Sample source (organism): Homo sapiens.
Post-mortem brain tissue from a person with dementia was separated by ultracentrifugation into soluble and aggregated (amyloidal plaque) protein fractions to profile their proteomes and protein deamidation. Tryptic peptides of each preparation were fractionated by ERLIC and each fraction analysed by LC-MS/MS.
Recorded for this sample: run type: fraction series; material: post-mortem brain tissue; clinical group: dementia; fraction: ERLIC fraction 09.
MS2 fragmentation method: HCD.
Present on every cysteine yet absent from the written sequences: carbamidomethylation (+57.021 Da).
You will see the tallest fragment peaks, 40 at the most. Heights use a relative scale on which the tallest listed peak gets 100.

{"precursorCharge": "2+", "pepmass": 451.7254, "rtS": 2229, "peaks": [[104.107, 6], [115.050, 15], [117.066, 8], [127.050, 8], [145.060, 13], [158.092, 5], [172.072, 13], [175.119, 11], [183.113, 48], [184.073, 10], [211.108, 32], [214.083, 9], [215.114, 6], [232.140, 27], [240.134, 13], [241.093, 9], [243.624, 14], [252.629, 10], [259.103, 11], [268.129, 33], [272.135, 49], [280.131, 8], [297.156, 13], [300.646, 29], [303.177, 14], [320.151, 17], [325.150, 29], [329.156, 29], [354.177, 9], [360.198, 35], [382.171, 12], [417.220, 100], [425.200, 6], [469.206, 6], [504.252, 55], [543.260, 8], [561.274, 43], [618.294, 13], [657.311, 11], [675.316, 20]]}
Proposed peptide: QVGGGSGGAGR [almost certain, 99%]
Modified residues: none | Formula: C34H59N15O14 | Monoisotopic mass: 901.4366 Da | Bond coverage: 9 of 10 | From protein: Synapsin-1 (SYN1, P17600) | Organism: Homo sapiens | Stretches of unproven order: Q1-V2
Annotation: 417.22 [y5]; 504.25 [y6]; 272.14 [y7-H2O^2+]; 561.27 [y7]; 360.20 [y4]; 268.13 [b3-NH3]; 211.11 [b2-NH3]; 329.16 [y9-H2O^2+]; 325.15 [b4-NH3]; 300.65 [y8-H2O^2+]; 232.14 [y2]; 675.32 [y9]; 115.05 [int GG]; 303.18 [y3]; 243.62 [y6-H2O^2+]; 172.07 [int GGG]; 145.06 [int GS]; 618.29 [y8]; 382.17 [b5-NH3]; 259.10 [int GGGS]; 657.31 [y9-H2O]; 175.12 [y1]; 252.63 [y6^2+]; 127.05 [int GS-H2O]; 117.07 [int GS-CO]; 469.21 [b6-NH3]; 215.11 [y2-NH3]; 158.09 [y1-NH3]